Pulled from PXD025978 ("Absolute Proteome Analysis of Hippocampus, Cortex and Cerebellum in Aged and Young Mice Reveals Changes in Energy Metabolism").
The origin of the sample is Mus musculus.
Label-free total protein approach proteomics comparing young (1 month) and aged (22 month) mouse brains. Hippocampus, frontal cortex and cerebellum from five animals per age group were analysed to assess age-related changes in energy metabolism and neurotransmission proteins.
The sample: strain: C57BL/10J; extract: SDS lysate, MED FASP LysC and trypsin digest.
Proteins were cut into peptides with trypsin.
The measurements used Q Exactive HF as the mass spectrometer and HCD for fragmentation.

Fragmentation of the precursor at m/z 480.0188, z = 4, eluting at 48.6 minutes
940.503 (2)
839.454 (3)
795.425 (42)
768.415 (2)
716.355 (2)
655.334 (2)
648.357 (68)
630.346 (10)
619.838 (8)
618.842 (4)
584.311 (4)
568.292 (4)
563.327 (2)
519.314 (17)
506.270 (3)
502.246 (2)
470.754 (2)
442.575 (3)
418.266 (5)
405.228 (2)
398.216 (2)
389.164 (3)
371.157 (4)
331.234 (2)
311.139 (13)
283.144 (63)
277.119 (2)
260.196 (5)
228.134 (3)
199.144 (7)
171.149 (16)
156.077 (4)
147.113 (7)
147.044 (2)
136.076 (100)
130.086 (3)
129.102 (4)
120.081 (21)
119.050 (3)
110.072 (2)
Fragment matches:
mz,ion
405.228,y3 +MVR
568.292,y4 +Y
618.842,b12^2
228.134,internal AVG
136.076,Y immonium
Possible identities:
- VPRRAVGPSSTQLYMVR (prob. 60%)
Precursor neutral mass: 1916.046 Da
Further peaks fit a co-eluting peptide: VVAGVATALAHKYH, charge 3, m/z 479.61; its peaks: y1 156.077, b2 199.144, y5 655.334, y6 768.415, y7 839.454, y8 940.503